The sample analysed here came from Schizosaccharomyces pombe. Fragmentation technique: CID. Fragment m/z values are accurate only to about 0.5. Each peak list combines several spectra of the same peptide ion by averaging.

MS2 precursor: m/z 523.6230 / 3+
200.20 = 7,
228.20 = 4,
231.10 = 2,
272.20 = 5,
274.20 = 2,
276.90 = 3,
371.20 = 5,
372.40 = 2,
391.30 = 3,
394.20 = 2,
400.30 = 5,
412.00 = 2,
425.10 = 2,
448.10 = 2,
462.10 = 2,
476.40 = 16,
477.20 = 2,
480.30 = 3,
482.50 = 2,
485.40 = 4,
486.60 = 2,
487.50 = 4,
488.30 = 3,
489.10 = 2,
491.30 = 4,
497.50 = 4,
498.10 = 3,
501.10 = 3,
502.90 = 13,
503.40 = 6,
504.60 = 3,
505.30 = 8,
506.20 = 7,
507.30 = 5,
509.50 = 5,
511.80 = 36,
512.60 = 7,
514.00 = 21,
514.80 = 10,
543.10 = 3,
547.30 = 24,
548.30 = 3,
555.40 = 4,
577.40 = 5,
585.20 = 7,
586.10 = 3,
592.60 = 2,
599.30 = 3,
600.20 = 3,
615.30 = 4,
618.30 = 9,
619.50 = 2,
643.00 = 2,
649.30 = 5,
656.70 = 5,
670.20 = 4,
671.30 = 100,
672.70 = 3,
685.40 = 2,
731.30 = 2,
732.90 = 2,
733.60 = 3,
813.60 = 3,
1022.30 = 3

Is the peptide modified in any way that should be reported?
No, none to report.

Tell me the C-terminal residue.
Residue: arginine (R).

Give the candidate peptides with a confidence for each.
NILRPDELAFQPR (prob. 0.99)

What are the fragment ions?
671.30 = y11 2+, 511.80 = b9 2+, 547.30 = y4, 476.40 = b8 2+, 502.90 = b9-H2O 2+, 618.30 = y5, 200.20 = a2, 577.40 = b5-NH3, 400.30 = y3, 272.20 = y2, 228.20 = b2, 548.30 = y4 iso1

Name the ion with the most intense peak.
m/z: 671.30 | Ion: y11 2+ | Description: the last 11 residues (LRPDELAFQPR), charge 2+

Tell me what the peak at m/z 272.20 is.
For m/z 272.20, the assignment is y2: the last 2 residues (PR), charge 1+.